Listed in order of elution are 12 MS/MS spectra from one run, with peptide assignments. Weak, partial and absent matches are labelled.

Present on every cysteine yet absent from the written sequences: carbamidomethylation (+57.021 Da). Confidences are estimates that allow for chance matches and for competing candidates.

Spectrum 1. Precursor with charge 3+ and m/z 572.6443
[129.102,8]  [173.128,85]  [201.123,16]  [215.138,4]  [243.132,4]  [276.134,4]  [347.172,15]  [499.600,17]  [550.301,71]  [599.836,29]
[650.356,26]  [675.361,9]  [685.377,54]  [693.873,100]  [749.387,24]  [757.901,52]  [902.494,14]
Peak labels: a2 173.128; b2 201.123; y11^2+ 550.301; y12^2+ 599.836; y13^2+ 650.356; y14^2+ 693.873; y15-17^2+ 749.387; y15^2+ 757.901
Potential peptides: {"SLQSTVGGSIAAQPSRR via the M+1 peak": "90%"}
Calculated monoisotopic mass: 1713.9122 Da | Bonds covered: 5 of 16 | Residues whose order the peaks leave open: S1-L2, G7-R17

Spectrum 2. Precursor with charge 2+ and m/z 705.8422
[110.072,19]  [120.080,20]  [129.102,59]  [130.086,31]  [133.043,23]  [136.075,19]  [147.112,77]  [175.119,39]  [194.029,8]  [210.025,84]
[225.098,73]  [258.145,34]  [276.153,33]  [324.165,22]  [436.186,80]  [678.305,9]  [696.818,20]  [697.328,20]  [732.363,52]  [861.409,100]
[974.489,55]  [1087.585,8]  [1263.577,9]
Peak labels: imm(F) 120.080; y1-18 129.102; y1-17 130.086; imm(C(cam)) 133.043; y1 147.112; y2-18 258.145; y2 276.153; y3 436.186; y5 678.305; p-17^2+ 696.818; b6 732.363; b7 861.409; b8 974.489; b10 1263.577
Potential peptides: {"REALFDEICEK via the M+1 peak": "99%"}
Calculated monoisotopic mass: 1408.6657 Da | Bonds covered: 5 of 10 | Residues whose order the peaks leave open: R1-D6

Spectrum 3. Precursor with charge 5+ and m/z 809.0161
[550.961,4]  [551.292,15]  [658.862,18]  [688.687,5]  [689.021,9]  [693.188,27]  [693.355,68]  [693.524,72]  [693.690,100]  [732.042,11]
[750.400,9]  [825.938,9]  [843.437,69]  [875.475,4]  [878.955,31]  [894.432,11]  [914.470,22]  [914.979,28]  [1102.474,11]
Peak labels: b16^3+ 550.961; b16^3+ iso1 551.292; y14^2+ 750.400; b16^2+ 825.938; y16^2+ 843.437; b17^2+ 875.475; y17^2+ 878.955; y18^2+ 914.470; y18^2+ iso1 914.979
Potential peptides: {"TPVNNLPPRPVHEGAAVSSGTEAAGEAETADRPVLVTEAK via the M+3 peak": "60%"}

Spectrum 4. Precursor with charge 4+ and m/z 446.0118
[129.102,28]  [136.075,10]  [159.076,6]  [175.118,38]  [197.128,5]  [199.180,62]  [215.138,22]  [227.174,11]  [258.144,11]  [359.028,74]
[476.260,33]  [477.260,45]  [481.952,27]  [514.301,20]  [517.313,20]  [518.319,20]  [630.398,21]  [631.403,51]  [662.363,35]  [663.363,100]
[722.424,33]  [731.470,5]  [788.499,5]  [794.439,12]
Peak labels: y1 175.118; y5 517.313; y5 iso1 518.319; y6 630.398; y6 iso1 631.403
Potential peptides: {"SDRRAPRPTLLATGIR via the M+1 peak": "60%"}

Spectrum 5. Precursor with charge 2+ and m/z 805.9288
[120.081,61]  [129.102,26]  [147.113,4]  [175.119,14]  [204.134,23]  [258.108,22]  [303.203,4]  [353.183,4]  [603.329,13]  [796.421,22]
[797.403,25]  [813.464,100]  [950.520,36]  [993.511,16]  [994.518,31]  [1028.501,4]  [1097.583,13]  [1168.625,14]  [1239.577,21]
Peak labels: imm(F) 120.081; y1 175.119; b2 258.108; b3-18 353.183; y5 603.329; p-18^2+ 796.421; b7 797.403; y7 813.464; y8 950.520; y9 1097.583; y10 1168.625
Potential peptides: {"EQLAAFHPLPVTMR via the M+1 peak": "99%"}
Calculated monoisotopic mass: 1608.8446 Da | Bonds covered: 7 of 13 | Residues whose order the peaks leave open: E1-Q2, L3-A4, P8-L9, P10-M13

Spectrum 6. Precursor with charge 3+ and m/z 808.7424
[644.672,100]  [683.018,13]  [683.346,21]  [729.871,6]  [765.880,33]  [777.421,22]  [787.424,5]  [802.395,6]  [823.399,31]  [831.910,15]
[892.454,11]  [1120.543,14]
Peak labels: b13^2+ 765.880; y7 777.421; p-17^3+ 802.395; b14^2+ 823.399; y15^2+ 831.910; y8 892.454
Potential peptides: {"IFDDIRPGFTRPDDVEFVAGR via the M+2 peak": "60%"}

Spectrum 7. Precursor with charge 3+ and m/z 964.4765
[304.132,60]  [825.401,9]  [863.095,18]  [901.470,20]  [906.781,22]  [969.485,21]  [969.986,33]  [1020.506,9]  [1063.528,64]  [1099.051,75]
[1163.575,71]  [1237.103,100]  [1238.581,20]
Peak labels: b3 304.132; y7 901.470; y18^2+ 969.485; y18^2+ iso1 969.986; y20^2+ 1063.528; y21^2+ 1099.051; y22^2+ 1163.575; y23^2+ 1237.103
Potential peptides: {"TAMLFEASTHSAAALAQATDEQREALR via the M+2 peak": "90%"}
Calculated monoisotopic mass: 2888.4087 Da | Bonds covered: 7 of 26 | Residues whose order the peaks leave open: T1-M3, S8-T9, H10-D20, E21-R27

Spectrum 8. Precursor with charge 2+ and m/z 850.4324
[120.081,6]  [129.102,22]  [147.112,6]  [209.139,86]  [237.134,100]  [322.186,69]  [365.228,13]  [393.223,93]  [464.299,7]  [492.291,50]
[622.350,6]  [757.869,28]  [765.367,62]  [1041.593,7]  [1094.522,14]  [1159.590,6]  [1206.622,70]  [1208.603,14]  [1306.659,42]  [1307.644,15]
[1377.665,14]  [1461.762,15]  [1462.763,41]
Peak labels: imm(F) 120.081; y1-18 129.102; y1 147.112; b3 322.186; a4 365.228; b4 393.223; y13^2+ 757.869; b7-18 765.367; y12 1377.665
Potential peptides: {"ALHAFDQVADAWNLK via the M+1 peak": "90%"}
Calculated monoisotopic mass: 1697.8526 Da | Bonds covered: 4 of 14 | Residues whose order the peaks leave open: A1-L2, F5-L14

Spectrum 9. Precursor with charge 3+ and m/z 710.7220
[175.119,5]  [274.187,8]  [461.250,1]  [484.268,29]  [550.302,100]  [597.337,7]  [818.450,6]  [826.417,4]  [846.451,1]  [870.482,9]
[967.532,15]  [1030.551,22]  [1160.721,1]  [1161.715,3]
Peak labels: y1 175.119; y2 274.187; y9^2+ 550.302; y7 846.451; b9 1030.551
Potential peptides: {"KGDLLFQIDPRPFQAEVR via the M+1 peak": "60%"}

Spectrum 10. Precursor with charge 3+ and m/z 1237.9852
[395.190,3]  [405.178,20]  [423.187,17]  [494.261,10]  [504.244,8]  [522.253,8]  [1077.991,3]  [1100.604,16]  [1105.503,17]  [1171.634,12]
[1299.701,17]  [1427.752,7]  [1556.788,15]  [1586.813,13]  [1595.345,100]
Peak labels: a4 395.190; b4-18 405.178; b4 423.187; a5 494.261; b5-18 504.244; b5 522.253; y10 1100.604; y11 1171.634; y13 1299.701; y14 1427.752; y15 1556.788; y31-17^2+ 1586.813; y31^2+ 1595.345
Potential peptides: {"ATSYVPGSIASITHKVDVNTLEQGAASALQLNEIGR via the M+1 peak": "60%"}

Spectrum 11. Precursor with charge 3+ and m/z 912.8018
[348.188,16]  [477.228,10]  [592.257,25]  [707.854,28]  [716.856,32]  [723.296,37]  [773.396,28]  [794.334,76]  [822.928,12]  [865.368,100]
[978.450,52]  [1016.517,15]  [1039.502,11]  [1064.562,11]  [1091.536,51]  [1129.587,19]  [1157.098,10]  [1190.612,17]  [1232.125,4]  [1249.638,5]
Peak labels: y3 348.188; y4 477.228; y5 592.257; b13-18^2+ 707.854; b13^2+ 716.856; y6 723.296; b14^2+ 773.396; y7 794.334; b15^2+ 822.928; y8 865.368; y9 978.450; b9 1016.517; y10 1091.536; b10 1129.587; y11 1190.612
Potential peptides: {"LAQQKGDQFISSELVLLAAMDENSK via the M+1 peak": "99%"}
Calculated monoisotopic mass: 2734.3847 Da | Bonds covered: 12 of 24 | Residues whose order the peaks leave open: L1-F9, S11-E13, N23-K25

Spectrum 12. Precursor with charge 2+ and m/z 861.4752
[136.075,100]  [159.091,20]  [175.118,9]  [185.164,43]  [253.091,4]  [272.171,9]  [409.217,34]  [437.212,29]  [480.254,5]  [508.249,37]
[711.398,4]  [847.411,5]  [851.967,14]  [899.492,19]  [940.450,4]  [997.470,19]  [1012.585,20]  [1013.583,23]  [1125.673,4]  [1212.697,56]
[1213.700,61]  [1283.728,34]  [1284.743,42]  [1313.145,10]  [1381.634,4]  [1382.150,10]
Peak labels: imm(Y) 136.075; y1 175.118; int. DH 253.091; y3 409.217; b4 437.212; a5 480.254; b5 508.249; p-17^2+ 851.967; y7 899.492; y8 1012.585; y8 iso1 1013.583; y9 1125.673; y10 1212.697; y10 iso1 1213.700; y11 1283.728
Potential peptides: {"ALDHASLLTYLISFR via the M+2 peak": "99%"}
Calculated monoisotopic mass: 1718.9356 Da | Bonds covered: 7 of 14 | Residues whose order the peaks leave open: A1-H4, T9-I12, S13-F14

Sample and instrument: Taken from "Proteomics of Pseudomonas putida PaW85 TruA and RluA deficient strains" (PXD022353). In terms of species, the sample is from Pseudomonas putida KT2440. The peptides result from digestion with trypsin. Data acquired on LTQ Orbitrap XL.